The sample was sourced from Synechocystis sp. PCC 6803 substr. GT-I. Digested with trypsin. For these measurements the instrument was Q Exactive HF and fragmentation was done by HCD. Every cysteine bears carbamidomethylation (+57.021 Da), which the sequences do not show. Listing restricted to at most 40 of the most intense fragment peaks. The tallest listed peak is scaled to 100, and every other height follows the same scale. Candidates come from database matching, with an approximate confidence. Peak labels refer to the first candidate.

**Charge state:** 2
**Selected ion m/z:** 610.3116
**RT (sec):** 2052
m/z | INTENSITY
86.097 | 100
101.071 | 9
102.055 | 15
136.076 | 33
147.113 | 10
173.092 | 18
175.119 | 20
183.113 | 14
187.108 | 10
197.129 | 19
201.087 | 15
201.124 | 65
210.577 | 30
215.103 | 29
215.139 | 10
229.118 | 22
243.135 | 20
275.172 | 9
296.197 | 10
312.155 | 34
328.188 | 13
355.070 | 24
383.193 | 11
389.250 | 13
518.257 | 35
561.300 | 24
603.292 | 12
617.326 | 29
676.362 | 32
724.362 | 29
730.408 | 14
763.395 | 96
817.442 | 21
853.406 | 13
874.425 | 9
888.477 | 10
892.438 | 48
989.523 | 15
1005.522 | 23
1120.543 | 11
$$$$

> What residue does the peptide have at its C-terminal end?
Arginine, i.e. R.

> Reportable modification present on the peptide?
No, none to report.

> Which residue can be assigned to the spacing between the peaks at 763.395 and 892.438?
Measured gap 129.043 versus residue mass 129.043: a match to glutamate (E).

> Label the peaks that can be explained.
175.119 = y1+ | 389.250 = y3+ | 676.362 = y6+ | 763.395 = y7+ | 892.438 = y8+ | 1005.522 = y9+ | 1120.543 = y10+ | 215.103 = b2+ | 328.188 = b3+ | 874.425 = y8-H2O+ | 187.108 = a2+ | 197.129 = internal TL-H2O | 201.124 = internal DL-CO | 215.139 = internal TL | 229.118 = internal DL | 243.135 = internal LE | 86.097 = L/I immonium | 102.055 = E immonium

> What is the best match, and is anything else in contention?
VDLESGTETLR 0.99

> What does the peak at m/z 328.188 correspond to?
That's b3+ at m/z 328.188, in other words the first 3 residues (VDL), charge 1+.

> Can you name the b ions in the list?
b2 and b3.

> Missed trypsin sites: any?
No, none.